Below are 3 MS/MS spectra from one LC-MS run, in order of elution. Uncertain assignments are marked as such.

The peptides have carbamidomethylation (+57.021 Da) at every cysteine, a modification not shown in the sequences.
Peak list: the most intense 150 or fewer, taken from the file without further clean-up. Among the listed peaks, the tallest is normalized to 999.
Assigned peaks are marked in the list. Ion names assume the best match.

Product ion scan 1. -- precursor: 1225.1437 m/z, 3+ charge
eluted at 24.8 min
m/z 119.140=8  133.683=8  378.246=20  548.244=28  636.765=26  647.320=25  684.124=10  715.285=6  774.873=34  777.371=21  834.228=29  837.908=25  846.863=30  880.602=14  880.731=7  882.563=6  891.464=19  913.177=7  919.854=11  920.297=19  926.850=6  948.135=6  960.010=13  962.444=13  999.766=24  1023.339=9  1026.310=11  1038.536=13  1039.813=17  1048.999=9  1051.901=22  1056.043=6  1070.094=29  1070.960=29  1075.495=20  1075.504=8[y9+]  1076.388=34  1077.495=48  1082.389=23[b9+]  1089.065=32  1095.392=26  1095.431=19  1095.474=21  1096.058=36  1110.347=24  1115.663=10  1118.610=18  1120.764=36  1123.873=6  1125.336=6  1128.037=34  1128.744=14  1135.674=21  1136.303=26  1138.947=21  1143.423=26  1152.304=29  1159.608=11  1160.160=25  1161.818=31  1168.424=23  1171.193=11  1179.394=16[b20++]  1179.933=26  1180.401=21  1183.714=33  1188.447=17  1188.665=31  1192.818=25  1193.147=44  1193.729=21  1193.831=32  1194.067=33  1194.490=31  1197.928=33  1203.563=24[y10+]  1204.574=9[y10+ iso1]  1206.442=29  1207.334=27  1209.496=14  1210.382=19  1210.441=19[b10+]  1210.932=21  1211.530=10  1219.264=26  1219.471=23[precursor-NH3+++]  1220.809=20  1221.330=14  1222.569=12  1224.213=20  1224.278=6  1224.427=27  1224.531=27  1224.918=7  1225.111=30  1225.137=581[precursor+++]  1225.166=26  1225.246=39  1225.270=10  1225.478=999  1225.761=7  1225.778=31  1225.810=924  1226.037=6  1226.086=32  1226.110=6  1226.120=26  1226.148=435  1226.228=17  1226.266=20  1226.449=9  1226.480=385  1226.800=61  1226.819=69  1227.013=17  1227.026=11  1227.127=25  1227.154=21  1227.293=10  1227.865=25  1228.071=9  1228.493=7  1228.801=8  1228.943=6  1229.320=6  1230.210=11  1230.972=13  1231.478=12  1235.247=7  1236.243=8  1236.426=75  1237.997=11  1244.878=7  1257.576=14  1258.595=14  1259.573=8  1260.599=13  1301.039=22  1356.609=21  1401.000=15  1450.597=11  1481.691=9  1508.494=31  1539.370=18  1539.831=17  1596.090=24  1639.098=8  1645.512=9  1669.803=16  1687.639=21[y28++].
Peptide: KGNENQDES(ph)QTS(ph)ASSCDETEIQISNQEEAER - 15%; KGNENQDES(ph)QTSAS(ph)SCDETEIQISNQEEAER - 15%; KGNENQDES(ph)QTSASS(ph)CDETEIQISNQEEAER - 10%; KGNENQDES(ph)QTSASSCDET(ph)EIQISNQEEAER - 10%

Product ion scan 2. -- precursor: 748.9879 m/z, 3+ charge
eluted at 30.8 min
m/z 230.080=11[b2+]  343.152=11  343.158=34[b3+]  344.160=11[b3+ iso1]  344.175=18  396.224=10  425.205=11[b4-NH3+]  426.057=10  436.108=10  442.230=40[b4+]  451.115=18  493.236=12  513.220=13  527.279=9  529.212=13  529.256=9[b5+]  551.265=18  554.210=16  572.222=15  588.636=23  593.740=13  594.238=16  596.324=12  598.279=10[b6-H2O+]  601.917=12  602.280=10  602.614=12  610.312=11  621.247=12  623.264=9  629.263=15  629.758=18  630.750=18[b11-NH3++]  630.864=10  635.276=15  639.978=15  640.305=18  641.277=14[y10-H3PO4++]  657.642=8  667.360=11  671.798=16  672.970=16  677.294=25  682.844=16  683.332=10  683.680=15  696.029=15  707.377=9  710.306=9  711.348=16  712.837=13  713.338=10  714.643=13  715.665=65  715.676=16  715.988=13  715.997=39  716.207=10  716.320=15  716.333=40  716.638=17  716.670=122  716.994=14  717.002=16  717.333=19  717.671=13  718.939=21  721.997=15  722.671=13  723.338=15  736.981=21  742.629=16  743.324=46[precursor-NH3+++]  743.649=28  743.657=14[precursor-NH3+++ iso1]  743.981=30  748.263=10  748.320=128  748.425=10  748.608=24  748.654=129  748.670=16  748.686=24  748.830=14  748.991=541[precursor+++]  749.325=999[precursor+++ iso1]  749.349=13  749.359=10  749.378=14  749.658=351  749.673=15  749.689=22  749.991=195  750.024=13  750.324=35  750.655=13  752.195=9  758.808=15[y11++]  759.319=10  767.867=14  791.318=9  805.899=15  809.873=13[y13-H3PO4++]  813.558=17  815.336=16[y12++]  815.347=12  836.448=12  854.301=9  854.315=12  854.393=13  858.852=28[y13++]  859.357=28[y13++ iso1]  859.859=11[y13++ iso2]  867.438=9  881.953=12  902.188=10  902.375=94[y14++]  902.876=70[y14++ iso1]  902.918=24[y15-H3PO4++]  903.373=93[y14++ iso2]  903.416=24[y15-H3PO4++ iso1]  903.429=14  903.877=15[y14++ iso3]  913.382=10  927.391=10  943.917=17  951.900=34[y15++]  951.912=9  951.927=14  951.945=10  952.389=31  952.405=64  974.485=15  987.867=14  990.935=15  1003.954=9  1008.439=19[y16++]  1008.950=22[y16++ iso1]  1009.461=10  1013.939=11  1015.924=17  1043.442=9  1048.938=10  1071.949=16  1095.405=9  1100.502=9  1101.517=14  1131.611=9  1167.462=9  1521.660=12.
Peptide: DNLVSSIHT(ph)DDS(ph)LEVERR - 85%

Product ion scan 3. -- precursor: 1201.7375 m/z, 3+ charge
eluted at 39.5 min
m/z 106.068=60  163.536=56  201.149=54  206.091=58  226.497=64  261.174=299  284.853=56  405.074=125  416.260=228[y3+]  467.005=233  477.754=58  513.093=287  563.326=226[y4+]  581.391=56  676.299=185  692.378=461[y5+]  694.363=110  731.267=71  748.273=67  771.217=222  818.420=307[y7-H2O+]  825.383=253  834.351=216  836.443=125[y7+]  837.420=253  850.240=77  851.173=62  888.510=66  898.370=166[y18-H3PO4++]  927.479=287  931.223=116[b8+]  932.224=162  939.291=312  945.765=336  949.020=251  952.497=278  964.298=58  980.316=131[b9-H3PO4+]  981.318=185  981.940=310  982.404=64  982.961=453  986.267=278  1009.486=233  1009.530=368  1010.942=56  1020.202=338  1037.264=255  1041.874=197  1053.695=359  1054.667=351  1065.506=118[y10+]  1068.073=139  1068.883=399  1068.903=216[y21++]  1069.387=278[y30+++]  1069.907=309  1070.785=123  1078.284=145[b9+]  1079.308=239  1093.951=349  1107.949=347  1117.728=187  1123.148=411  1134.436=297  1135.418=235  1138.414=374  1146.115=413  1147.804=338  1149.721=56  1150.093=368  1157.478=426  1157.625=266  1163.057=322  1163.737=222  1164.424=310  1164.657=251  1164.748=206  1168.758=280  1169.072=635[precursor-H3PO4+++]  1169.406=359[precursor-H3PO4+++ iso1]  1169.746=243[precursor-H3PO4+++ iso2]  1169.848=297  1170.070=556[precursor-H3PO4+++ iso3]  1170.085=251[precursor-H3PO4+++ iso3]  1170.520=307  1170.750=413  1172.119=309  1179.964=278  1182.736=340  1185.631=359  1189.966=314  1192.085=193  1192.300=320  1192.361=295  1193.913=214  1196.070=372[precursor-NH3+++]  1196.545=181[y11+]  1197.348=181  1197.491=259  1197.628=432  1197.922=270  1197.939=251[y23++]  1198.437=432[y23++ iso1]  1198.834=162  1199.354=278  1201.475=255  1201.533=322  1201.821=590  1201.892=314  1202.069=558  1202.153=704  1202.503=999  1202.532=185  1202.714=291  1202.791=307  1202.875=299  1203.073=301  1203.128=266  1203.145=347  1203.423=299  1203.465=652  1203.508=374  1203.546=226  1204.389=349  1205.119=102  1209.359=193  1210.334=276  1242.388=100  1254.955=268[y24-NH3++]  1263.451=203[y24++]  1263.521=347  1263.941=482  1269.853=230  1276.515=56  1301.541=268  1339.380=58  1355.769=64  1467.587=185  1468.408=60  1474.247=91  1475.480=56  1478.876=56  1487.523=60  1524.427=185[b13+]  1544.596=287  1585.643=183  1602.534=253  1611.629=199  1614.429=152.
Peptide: S(ph)DDTSDDDFMEEGGEEDGGS(ph)DGMGGDGSEFLQR - 50%; SDDTS(ph)DDDFMEEGGEEDGGS(ph)DGMGGDGSEFLQR - 20%; SDDT(ph)SDDDFMEEGGEEDGGS(ph)DGMGGDGSEFLQR - 10%; S(ph)DDTSDDDFMEEGGEEDGGSDGMGGDGS(ph)EFLQR - 5%

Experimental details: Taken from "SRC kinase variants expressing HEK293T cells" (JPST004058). The sample is from Homo sapiens. The sample: strain: HEK293T; material: cell lysate; extract: TiO2 phosphopeptide enrichment; genotype: GFP only (control). Proteolysis: trypsin.